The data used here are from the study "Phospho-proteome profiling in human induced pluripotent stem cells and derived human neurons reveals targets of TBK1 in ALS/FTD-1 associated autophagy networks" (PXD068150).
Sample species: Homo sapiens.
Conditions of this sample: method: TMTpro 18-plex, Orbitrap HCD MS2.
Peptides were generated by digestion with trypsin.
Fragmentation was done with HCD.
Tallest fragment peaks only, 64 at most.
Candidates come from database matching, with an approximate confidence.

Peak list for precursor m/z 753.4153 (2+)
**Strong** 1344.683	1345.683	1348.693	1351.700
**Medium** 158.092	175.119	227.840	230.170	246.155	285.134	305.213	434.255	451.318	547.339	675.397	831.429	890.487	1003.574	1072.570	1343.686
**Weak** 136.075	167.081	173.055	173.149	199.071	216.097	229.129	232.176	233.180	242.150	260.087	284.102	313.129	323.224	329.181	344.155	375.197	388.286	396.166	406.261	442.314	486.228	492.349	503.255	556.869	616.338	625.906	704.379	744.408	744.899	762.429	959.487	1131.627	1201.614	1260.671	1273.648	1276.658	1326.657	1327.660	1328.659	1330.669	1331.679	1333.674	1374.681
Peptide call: (tmtpro)-ELQSQIQEAR
Conf.: near certain
PTMs: a TMTpro tag on the N-terminus; Chemical formula: C57[13C]7H109N17[15N]2O22; Intensity explained: 35%; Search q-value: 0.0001; Protein match: Dolichol-phosphate mannosyltransferase subunit 3 (DPM3, Q9P2X0); Protein positions: 73-82; Measured neutral mass: 1504.816 Da
Peak labels: 158.09 = y1-17; 175.12 = y1; 229.13 = y2-17; 246.16 = y2; 305.21 = whole tag; 329.18 = internal-LQS; 344.16 = internal-QSQ; 375.20 = y3; 406.26 = a1; 434.26 = b1; 486.23 = y4-17; 503.26 = y4; 547.34 = b2; 616.34 = y5; 675.40 = b3; 744.90 = precursor-17^2; 762.43 = b4; 831.43 = y7; 890.49 = b5; 959.49 = y8; 1003.57 = b6; 1072.57 = y9; 1131.63 = b7; 1260.67 = b8